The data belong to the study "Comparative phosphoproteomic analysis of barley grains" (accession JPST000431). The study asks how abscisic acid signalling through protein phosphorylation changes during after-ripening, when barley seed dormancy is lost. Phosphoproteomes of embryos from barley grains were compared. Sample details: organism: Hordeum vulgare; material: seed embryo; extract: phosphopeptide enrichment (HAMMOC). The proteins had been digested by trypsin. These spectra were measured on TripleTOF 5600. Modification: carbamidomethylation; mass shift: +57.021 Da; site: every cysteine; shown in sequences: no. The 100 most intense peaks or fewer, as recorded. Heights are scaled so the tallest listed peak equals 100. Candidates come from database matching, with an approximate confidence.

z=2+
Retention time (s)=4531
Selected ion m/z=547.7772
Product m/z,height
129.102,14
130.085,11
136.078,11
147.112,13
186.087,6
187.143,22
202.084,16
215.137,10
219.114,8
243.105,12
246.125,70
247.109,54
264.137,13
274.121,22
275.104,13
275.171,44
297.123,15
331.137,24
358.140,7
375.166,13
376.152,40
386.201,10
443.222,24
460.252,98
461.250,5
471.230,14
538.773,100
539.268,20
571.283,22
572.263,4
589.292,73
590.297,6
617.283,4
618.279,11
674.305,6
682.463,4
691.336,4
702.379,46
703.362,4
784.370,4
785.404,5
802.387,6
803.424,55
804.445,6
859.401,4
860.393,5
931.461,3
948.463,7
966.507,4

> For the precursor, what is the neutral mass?
1093.540 Da = 2 × (m/z − 1.00728).

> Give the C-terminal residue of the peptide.
Lysine, written K.

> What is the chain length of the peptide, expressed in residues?
10 residues in total.

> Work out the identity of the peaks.
538.773 [precursor-H2O++], 460.252 [y5], 589.292 [y6], 803.424 [y8], 702.379 [y7], 275.171 [y3], 376.152 [b3-NH3], 443.222 [y5-NH3], 571.283 [y6-H2O], 187.143 [int(TL-CO)], 274.121 [b2-H2O], 539.268 [precursor-NH3++], 129.102 [y1-H2O], 375.166 [b3-H2O], 275.104 [b2-NH3], 147.112 [y1], 264.137 [a2], 136.078 [imm Y], 130.085 [y1-NH3], 618.279 [b5-NH3], 215.137 [int(TL)], 386.201 [y4-NH3], 186.087 [int(GQ)], 590.297 [y6 isotope], 674.305 [b6-H2O], 785.404 [y8-H2O], 572.263 [y6-NH3], 859.401 [b8-H2O]

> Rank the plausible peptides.
QYTLEGQGAK
Confidence: 0.99
Other possibilities: none

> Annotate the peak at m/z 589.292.
mz=589.292; ion=y6; description=the last 6 residues (EGQGAK), charge 1+

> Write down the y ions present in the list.
y1, y3, y5, y6, y7 and y8.